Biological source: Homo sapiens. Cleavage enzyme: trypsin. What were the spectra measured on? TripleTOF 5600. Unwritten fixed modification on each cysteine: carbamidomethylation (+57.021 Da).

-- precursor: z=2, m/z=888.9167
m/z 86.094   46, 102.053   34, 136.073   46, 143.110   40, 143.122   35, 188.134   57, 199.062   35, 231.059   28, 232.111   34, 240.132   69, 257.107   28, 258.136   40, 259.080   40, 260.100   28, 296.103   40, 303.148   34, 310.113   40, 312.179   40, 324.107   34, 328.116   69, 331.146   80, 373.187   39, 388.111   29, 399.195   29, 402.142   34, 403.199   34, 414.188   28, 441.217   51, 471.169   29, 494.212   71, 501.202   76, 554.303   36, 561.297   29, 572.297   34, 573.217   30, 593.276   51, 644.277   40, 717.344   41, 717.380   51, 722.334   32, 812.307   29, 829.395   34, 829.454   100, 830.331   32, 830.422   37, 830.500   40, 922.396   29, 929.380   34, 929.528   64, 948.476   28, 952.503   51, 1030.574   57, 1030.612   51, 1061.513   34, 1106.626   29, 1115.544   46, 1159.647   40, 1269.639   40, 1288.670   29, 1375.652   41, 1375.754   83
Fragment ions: 86.09 imm L/I; 136.07 imm Y; 312.18 y2; 441.22 y3; 471.17 b4-18; 554.30 y4; 717.38 y5; 929.38 b8-18; 929.53 y7; 1030.57 y8; 1288.67 y10
Best match: [+42.0106]-TEESEETVLYIEHR, high, 99%
Modified residues: acetylation on the N-terminus | Formula: C76H117N19O30 | Monoisotopic mass: 1775.8214 Da | Error: -1.4 ppm | Order taken from the database: T1-S4, V8-L9, H13-R14